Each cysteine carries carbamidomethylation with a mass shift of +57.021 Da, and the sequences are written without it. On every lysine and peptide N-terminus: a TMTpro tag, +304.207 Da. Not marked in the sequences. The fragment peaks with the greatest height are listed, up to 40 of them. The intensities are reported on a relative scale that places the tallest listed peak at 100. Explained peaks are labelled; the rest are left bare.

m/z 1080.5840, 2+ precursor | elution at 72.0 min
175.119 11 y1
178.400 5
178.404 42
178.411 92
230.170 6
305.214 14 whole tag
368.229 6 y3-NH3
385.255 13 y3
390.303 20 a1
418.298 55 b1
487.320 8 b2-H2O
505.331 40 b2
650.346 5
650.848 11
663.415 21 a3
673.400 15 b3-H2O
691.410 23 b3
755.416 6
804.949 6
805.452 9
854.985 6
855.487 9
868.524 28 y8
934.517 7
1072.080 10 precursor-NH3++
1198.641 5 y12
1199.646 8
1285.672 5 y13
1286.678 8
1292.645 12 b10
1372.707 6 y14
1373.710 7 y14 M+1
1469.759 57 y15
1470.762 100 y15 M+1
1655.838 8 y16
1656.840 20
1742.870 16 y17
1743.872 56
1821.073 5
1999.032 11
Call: ISWPSSGGSEPSVTVPLR
Reliability: 99%
Backbone bonds with an ion: 9 of 17
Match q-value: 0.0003
Source protein: Serine/threonine-protein kinase MRCK beta (CDC42BPB, Q9Y5S2)
Observed mass: 2159.153 Da
Termini: one end was not made by the enzyme
Order not shown by the fragments: G7-E10, P11-V15, P16-L17

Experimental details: This one is from Homo sapiens. Sample conditions: strain: HCT116; material: cell lysate; extract: soluble fraction after 48-58 °C heat gradient; multiplexed treatments: water control, O-acetyl-ADP-ribose, ADP-ribose, nicotinamide, NAD, AMP (1 mM each). Proteins were cut into peptides with trypsin. Instrument: Orbitrap Fusion Lumos (fragmentation by HCD).